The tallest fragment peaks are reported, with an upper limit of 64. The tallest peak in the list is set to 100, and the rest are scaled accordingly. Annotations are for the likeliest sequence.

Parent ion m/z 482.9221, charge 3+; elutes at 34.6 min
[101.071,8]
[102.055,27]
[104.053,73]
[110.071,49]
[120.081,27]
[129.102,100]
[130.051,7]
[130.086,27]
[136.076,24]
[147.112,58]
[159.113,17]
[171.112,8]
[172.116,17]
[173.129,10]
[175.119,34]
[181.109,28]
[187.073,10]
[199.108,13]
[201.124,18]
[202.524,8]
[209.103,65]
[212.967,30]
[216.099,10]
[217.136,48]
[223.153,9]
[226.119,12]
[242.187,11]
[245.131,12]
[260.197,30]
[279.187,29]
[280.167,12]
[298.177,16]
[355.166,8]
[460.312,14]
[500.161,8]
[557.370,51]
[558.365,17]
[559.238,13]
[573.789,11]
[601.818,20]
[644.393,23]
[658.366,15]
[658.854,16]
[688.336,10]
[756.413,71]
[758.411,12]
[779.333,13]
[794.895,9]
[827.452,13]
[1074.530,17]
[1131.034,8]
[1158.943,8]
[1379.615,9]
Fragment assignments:
| m/z | ion |
|---|---|
| 147.11 | y1 |
| 260.20 | y2 |
| 460.31 | y4 |
| 557.37 | y5 |
| 279.19 | y5²⁺ |
| 644.39 | y6 |
| 1074.53 | y10 |
| 601.82 | y11²⁺ |
| 658.37 | y12²⁺ |
| 245.13 | b2 |
| 129.10 | y1-H2O |
| 130.09 | y1-NH3 |
| 242.19 | y2-H2O |
| 756.41 | y7-NH3 |
| 217.14 | a2 |
| 171.11 | int. PT-CO |
| 173.13 | int. TV-CO |
| 187.07 | int. GE |
| 199.11 | int. PT |
| 201.12 | int. TV |
| 280.17 | int. PTV-H2O |
| 298.18 | int. PTV |
| 102.06 | E immonium |
| 104.05 | M immonium |
Possible peptides:
* MLKDGEESPTVLK - 99%
Mods: none | Molecular formula: C62H107N15O22S | Theoretical neutral mass: 1445.7436 Da | Error: +0.6 ppm | Matched intensity: 59% | Bond coverage: 8 of 12 | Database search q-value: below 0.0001 | Source protein: Solute carrier family 22 (Organic cation/carnitine transporter), member 5 (SLC22A5, Q2KJE9) | Protein's organism: Bos taurus | Neutral mass: 1445.744 Da | Order taken from the database: D4-E7, T10-V11

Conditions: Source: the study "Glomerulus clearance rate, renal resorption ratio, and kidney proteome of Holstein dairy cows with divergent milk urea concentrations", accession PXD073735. Origin (species): Bos taurus. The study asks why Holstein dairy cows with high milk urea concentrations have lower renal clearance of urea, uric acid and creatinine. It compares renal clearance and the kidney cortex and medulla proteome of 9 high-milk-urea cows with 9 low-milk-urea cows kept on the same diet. Experimental condition: strain: German Holstein; material: kidney cortex and medulla; medium: total mixed ration, 15% crude protein. Digestion enzyme: trypsin. Data were collected on Q Exactive HF.